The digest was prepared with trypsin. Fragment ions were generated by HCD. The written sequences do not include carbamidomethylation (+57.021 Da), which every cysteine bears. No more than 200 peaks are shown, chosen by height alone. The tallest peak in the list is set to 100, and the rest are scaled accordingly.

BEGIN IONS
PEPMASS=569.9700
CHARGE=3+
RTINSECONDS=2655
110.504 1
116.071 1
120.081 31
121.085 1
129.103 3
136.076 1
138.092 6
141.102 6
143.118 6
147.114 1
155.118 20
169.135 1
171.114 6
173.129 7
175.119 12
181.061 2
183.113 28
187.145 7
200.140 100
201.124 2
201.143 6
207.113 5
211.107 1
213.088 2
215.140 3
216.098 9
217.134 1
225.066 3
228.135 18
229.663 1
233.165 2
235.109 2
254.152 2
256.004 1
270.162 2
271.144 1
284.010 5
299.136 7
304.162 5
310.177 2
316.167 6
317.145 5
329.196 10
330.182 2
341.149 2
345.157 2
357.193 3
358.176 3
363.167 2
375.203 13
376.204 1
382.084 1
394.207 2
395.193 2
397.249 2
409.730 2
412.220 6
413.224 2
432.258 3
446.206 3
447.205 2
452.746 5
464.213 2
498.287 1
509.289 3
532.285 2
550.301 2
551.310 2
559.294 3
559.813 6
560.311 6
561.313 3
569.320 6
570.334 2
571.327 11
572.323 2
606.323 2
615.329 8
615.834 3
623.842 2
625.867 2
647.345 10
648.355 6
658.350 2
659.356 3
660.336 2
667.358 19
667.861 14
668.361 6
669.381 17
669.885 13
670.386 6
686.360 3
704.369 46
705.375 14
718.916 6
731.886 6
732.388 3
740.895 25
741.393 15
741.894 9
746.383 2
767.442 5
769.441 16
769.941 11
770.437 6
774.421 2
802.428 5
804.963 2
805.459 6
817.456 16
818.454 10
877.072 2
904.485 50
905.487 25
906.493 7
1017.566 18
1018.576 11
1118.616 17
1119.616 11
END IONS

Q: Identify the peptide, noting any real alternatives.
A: NLFSQTLSLGSQKER - 90%

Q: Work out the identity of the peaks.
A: 120.081 -> immonium F, 121.085 -> immonium F iso1, 143.118 -> internal LG-28, 171.114 -> internal LG, 173.129 -> internal LS-28, 175.119 -> y1, 183.113 -> internal LS-18, 187.145 -> internal TL-28, 200.140 -> a2, 201.124 -> internal LS, 201.143 -> a2 iso1, 207.113 -> internal FS-28, 211.107 -> b2-17, 215.140 -> internal TL, 216.098 -> internal SQ, 228.135 -> b2, 235.109 -> internal FS, 299.136 -> internal SQT-18, 304.162 -> y2, 317.145 -> internal SQT, 345.157 -> internal FSQ-18, 357.193 -> b3-18, 358.176 -> b3-17, 363.167 -> internal FSQ, 375.203 -> b3, 376.204 -> b3 iso1, 432.258 -> y3, 452.746 -> y8^2, 464.213 -> internal FSQT, 509.289 -> y9^2, 559.813 -> y10^2, 560.311 -> y4, 561.313 -> y4 iso1, 615.329 -> y11-17^2, 615.834 -> y11-17^2 iso1, 623.842 -> y11^2, 647.345 -> y5, 658.350 -> y12-18^2, 667.358 -> y12^2, 667.861 -> y12^2 iso1, 668.361 -> y12^2 iso2, 686.360 -> y6-18, 704.369 -> y6, 705.375 -> y6 iso1, 731.886 -> y13-18^2, 732.388 -> y13-18^2 iso1, 740.895 -> y13^2, 741.393 -> y13^2 iso1, 741.894 -> y13^2 iso2, 817.456 -> y7, 818.454 -> y7 iso1, 904.485 -> y8, 905.487 -> y8 iso1, 906.493 -> y8 iso2, 1017.566 -> y9, 1018.576 -> y9 iso1, 1118.616 -> y10, 1119.616 -> y10 iso1

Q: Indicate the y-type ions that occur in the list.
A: y1, y2, y3, y4, y5, y6, y7, y8, y9, y10, y11, y12 and y13.

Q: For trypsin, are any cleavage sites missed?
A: The count is 1, after K13.

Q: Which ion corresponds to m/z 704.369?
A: Ion y6 is the peak at m/z 704.369: the last 6 residues (GSQKER), charge 1+.

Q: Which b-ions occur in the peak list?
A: b2 and b3.